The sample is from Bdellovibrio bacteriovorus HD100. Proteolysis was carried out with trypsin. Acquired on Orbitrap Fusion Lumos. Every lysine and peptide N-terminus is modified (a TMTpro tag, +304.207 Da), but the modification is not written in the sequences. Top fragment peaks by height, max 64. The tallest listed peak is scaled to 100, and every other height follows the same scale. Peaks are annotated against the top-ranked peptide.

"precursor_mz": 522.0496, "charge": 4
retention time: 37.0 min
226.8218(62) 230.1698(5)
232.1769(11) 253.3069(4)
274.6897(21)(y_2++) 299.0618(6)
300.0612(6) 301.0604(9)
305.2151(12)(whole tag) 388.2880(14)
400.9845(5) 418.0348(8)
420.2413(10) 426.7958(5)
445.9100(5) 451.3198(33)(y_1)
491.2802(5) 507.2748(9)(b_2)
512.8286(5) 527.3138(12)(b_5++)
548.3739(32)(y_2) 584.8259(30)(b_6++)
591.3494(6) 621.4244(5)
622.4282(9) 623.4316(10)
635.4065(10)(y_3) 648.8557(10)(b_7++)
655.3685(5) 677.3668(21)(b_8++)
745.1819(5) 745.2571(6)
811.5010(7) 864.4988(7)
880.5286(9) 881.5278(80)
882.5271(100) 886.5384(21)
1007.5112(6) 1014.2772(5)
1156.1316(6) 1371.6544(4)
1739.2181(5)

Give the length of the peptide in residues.
The peptide is 12 residues long.

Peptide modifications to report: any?
None.

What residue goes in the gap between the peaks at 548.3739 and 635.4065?
The gap equals 87.0326 and corresponds to serine (S), which has a residue mass of 87.0320.

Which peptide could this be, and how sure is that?
SDGGKDQGPSPK 0.99

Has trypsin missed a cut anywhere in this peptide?
Yes, 1; the enzyme did not cut after K5.

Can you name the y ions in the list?
y1, y2 and y3.